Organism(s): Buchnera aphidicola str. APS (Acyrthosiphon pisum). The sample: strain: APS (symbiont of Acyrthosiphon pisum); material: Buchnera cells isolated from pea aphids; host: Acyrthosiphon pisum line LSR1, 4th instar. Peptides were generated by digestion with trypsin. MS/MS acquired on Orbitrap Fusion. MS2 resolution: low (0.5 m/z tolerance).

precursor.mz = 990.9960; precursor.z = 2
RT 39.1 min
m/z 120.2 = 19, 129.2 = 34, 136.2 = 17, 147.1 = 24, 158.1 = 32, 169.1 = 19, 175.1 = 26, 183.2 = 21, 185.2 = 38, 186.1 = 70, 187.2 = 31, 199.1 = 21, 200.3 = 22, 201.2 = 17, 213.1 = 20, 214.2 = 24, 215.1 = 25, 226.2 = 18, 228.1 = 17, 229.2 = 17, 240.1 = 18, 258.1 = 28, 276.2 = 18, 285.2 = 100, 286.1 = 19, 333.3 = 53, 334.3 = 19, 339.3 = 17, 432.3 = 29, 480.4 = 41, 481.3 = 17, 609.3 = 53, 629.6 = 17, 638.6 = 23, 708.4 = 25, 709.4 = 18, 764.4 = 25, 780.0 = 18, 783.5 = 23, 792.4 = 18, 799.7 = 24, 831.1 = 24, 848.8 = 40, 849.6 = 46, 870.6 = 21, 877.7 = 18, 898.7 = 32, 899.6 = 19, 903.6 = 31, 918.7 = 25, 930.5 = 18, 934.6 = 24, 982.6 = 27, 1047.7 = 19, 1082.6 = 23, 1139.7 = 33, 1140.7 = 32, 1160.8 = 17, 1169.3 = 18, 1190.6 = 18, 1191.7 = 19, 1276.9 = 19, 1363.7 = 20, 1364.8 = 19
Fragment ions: y1 at 147.1, y2 at 276.2, y3 at 333.3, y4 at 480.4, y5 at 609.3, y6 at 708.4, y9 at 1082.6, y10 at 1139.7, y12 at 1363.7, y14²⁺ at 792.4, y16²⁺ at 898.7, b2 at 186.1, b3 at 285.2, y1-H2O at 129.2, b2-NH3 at 169.1, a2 at 158.1, imm(F) at 120.2, imm(Y) at 136.2, y4 isotope at 481.3, y12 isotope at 1364.8
Candidates:
1. NAVLGYSHGFNIVEFGEK (99%)
Formula: C91H133N23O27; Precursor mass error: +1.7 ppm; Explained intensity: 40%; Backbone bonds with an ion: 12 of 17; Source protein: Ketol-acid reductoisomerase (NADP(+)) (ilvC, P57655); Location: 124-141; Residues the ladder does not order: N1-A2, G5-Y6, S7-H8, F10-I12